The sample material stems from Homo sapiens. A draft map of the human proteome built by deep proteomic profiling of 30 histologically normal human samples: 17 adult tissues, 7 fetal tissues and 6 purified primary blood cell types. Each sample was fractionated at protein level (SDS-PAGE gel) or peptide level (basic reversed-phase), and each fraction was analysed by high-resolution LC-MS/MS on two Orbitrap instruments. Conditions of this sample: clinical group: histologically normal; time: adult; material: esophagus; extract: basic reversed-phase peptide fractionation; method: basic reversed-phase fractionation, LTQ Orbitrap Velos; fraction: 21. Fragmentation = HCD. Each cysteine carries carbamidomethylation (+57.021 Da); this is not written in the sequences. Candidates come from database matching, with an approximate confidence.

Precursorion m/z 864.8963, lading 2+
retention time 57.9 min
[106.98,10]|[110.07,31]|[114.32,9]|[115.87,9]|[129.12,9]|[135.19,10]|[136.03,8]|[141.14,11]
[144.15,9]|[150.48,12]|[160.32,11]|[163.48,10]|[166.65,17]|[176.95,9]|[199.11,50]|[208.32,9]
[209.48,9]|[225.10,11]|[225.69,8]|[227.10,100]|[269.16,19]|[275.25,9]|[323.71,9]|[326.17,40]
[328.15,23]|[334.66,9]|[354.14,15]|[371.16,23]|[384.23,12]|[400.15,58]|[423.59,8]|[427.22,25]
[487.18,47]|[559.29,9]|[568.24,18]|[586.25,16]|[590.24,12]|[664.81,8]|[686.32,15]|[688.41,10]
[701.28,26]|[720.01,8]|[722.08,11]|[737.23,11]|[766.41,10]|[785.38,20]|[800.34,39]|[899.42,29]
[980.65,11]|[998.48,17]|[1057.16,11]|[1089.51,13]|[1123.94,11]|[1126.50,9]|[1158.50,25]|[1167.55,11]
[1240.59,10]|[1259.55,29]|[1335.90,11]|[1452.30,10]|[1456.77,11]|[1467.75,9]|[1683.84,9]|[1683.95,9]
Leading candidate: [+43.0058]-TPEVTCVVVDVSHED (confident)
Formula: C71H113N19O29S
Calculated mass: 1727.7672 Da
Error: +6.3 ppm
Cleavages seen: 10 of 14
Neutral mass: 1727.778 Da
Residues the ladder does not order: T1-E3, H13-D15
What each peak is: 110.07 immonium H, 326.17 internal PEV, 354.14 internal SHE, 371.16 b3, 400.15 y3, 427.22 internal PEVT, 487.18 y4, 568.24 y5-18, 586.25 y5, 686.32 internal PEVTCV, 701.28 y6, 800.34 y7, 899.42 y8, 998.48 y9, 1158.50 y10, 1259.55 y11